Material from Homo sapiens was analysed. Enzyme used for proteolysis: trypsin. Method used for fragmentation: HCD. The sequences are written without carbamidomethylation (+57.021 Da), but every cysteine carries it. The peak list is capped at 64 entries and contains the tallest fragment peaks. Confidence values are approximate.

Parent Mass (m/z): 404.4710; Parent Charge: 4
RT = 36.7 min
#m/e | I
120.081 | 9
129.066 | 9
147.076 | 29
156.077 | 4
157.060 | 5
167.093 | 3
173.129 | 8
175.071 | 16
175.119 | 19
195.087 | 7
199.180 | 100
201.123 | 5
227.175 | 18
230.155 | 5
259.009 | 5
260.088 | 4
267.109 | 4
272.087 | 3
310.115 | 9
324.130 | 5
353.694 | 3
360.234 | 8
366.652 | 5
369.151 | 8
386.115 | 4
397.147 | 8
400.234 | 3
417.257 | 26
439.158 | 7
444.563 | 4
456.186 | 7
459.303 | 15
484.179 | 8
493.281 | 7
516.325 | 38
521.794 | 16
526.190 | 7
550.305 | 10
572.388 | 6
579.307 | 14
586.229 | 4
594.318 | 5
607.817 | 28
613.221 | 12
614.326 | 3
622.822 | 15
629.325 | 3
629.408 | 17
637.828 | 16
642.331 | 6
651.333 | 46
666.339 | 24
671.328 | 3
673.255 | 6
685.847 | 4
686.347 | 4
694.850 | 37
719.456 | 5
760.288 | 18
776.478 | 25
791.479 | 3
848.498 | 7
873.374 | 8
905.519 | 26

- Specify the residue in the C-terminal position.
  Arginine, written R.

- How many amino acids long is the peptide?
  Its length is 13 residues.

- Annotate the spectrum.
  y1 +R	175.119
y2 +K[+114.0429]	417.257
y3 +V	516.325
y4 +I	629.408
y5 +F	776.478
y6 +E	905.519
y7(2+) +H	521.794
y8(2+) +G	550.305
y9(2+) +D	607.817
y10(2+) +S	651.333
y11(2+) +S	694.850
b2 +LI	227.175
y2-17	400.234
y10-18(2+)	642.331
y11-18(2+)	685.847
a2	199.180
int. SS-28	147.076
int. SS-18	157.060
int. GH-28	167.093
int. IS-28	173.129
int. SS	175.071
int. GH	195.087
int. IS	201.123
int. SDG	260.088
int. HE	267.109
int. DGH	310.115
int. GHE	324.130
int. FIV	360.234
int. SDGH	397.147
int. DGHE	439.158
immonium F	120.081
y11-18(2+) iso1	686.347

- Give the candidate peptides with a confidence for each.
  LISSDGHEFIVK[+114.0429]R, probability 99%

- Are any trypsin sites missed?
  Missed cleavages: none.

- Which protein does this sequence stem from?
  Elongin-C (ELOC, Q15369), residues 21 to 33.

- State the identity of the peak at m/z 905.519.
  m/z 905.519 is assigned as y6, that is, the last 6 residues (EFIVKR), charge 1+.

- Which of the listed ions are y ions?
  y1, y2, y3, y4, y5, y6, y7, y8, y9, y10 and y11.